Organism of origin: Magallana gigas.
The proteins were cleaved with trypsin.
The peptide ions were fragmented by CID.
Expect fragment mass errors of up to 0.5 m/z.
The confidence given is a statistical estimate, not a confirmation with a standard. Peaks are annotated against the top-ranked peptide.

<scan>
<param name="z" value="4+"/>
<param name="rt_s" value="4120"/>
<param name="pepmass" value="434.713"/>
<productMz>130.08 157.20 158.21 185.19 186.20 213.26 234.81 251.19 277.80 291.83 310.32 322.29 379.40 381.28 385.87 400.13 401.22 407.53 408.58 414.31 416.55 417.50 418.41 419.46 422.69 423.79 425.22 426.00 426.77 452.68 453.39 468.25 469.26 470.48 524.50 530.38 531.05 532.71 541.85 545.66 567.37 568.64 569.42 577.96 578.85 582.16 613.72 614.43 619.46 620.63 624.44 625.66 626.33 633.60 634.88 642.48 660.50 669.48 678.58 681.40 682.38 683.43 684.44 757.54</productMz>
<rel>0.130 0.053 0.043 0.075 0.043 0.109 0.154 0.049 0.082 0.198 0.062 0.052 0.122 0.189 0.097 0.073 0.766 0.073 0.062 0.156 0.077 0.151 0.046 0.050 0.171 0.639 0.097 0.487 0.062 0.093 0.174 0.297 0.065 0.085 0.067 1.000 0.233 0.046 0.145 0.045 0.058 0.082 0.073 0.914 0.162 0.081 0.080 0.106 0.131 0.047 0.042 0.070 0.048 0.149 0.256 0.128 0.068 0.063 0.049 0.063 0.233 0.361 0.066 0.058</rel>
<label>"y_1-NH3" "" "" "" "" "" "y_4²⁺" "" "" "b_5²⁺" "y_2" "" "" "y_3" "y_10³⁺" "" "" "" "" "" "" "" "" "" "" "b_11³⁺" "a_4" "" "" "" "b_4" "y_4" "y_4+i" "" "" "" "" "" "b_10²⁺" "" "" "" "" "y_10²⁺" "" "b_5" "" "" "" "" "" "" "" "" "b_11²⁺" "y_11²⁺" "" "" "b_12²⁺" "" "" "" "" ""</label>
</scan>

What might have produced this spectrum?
{"DHSIEGDKLSWSAYK": "very high"}